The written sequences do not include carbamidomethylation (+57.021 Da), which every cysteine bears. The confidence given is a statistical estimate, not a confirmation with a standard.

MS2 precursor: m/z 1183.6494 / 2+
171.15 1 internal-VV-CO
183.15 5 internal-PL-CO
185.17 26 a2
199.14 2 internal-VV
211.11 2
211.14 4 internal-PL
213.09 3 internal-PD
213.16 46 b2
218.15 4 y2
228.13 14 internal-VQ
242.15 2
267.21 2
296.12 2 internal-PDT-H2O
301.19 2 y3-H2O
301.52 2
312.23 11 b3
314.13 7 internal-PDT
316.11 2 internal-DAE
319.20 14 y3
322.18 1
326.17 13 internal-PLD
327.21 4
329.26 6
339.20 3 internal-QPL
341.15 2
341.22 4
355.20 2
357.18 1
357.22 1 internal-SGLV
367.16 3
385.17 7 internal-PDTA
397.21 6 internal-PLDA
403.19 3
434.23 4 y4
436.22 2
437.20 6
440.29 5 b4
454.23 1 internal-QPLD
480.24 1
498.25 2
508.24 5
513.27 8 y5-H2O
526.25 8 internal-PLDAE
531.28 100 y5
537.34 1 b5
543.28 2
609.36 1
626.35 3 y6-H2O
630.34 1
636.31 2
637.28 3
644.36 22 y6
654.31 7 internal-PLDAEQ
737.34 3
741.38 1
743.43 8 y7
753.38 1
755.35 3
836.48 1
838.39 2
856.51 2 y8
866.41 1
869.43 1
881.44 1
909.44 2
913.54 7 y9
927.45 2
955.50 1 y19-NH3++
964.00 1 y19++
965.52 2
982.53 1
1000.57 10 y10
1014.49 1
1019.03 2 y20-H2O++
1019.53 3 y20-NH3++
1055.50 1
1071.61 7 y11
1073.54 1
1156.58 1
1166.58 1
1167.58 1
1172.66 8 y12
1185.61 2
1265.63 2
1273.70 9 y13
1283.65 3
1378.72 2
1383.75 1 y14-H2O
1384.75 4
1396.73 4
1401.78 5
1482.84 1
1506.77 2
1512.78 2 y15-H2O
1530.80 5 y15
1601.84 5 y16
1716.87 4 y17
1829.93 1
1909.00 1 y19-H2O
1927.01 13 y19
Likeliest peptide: IVVQPLDAEQTTASGLVIPDTAK [99%]
Modifications: none
Elemental formula: C104H176N26O36
Calculated mass: 2365.2741 Da
Mass error: +4.3 ppm
Bond coverage: 19 of 22
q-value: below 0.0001
Protein: Co-chaperonin GroES (groES, A0ABY6IA13)
Residues the ladder does not order: I1-V2, E9-Q10, A22-K23

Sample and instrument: Taxonomy: Streptomyces peucetius subsp. caesius. Protein cleavage by trypsin. Instrument used: Q Exactive HF. Fragmentation used: HCD.